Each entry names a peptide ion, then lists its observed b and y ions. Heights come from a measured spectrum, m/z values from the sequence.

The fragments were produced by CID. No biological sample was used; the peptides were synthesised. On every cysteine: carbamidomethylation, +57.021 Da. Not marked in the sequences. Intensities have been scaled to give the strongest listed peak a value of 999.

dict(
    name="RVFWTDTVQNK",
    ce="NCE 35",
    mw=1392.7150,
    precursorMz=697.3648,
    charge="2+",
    mz=[256.177,261.156,389.214,403.203,403.206,403.245,453.727,488.283,503.261,567.291,569.780,589.325,589.330,619.314,624.312,690.372,704.357,805.399,805.405,906.447,991.484,1005.515,1133.574,1138.553,1237.621,1247.617],
    relInt=[22,186,90,82,82,82,65,52,8,27,1,891,891,7,44,76,20,999,999,252,45,670,618,27,28,192],
    assignment=["b2","y2","y3","b6(2+)","y7(2+)","b3","b7(2+)","y4","b8(2+)","b9(2+)","y9(2+)","b4","y5","y10(2+)","b10(2+)","b5","y6","b6","y7","b7","y8","b8","b9","y9","y10","b10"]
)

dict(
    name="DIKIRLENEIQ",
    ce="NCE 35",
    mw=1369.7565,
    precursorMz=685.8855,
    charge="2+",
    mz=[229.118,260.160,357.213,370.245,389.203,434.766,451.241,470.297,491.788,503.246,556.309,571.830,612.851,626.398,628.372,632.289,739.482,745.373,868.525,901.474,982.568,1014.558,1111.611,1142.653,1224.695],
    relInt=[41,157,149,4,23,39,16,118,56,68,537,610,999,174,992,42,107,58,343,238,124,239,309,50,603],
    assignment=["b2","y2","b3","b6(2+)","y3","b7(2+)","y7(2+)","b4","b8(2+)","y4","b9(2+)","y9(2+)","b10(2+)","b5","y10(2+)","y5","b6","y6","b7","y7","b8","y8","b9","y9","b10"]
)

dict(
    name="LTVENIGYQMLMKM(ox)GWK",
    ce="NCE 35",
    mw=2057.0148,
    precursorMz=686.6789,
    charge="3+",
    mz=[215.139,269.128,314.207,333.176,333.192,390.214,443.250,455.238,520.758,537.249,557.293,584.787,665.344,666.319,670.377,694.830,727.398,751.372,761.394,796.384,808.393,834.912,872.915,890.462,909.469,922.449,956.462,1018.520,1040.509,1149.561,1168.568,1262.645,1331.631,1388.652,1393.685,1521.780,1668.816],
    relInt=[26,3,5,3,3,7,15,5,12,10,23,10,42,47,46,116,6,48,6,11,186,9,413,27,15,999,7,3,5,2,2,1,1,2,1,1,1],
    assignment=["b2","y4(2+)","b3","y5(2+)","y2","y3","b4","y7(2+)","y8(2+)","y4","b5","y9(2+)","y5","y10(2+)","b6","y11(2+)","b7","y12(2+)","b13(2+)","y6","y13(2+)","b14(2+)","y14(2+)","b8","y7","y15(2+)","b16(2+)","b9","y8","b10","y9","b11","y10","y11","b12","b13","b14"]
)